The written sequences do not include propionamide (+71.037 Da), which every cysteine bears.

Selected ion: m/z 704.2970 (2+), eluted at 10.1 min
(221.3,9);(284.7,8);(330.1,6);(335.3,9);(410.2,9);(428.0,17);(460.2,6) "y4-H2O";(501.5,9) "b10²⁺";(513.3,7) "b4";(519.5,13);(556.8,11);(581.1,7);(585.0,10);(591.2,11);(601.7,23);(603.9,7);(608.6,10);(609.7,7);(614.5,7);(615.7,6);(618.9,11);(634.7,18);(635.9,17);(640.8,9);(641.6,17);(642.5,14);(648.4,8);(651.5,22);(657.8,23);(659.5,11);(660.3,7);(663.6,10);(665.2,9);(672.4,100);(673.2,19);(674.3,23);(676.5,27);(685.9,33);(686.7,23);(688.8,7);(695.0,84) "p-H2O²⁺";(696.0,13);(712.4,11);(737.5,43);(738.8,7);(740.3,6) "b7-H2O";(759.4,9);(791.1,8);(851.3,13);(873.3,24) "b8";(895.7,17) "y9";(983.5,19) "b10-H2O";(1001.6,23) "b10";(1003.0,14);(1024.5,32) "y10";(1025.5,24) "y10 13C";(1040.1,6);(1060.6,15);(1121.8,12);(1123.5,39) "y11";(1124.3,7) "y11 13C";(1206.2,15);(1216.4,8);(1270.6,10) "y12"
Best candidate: HM[+15.9949]VEGSTDGAMEK - 99%
Molecular formula: C55H90N16O23S2; Mass error: -0.8 ppm; Explained intensity: 29%; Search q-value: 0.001; From protein: Desulfoferrodoxin (Defa_01790, A0ABQ0E4V9); Protein positions: 36-48; Protein's organism: Desulfovibrio falkowii; Measured neutral mass: 1406.579 Da; Stretches of unproven order: G5-D8, G9-A10, M11-K13

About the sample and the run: The biological material was derived from Desulfovibrio falkowii. Conditions of this sample: strain: G11 (DSM 7057); material: cells; medium: heterotrophic (acetate/H2/CO2/sulphate); time: late exponential phase. Protease used: trypsin. Instrument used: LTQ Orbitrap. Fragmentation used: CID. Fragment masses are of low resolution, good to about 0.5 m/z.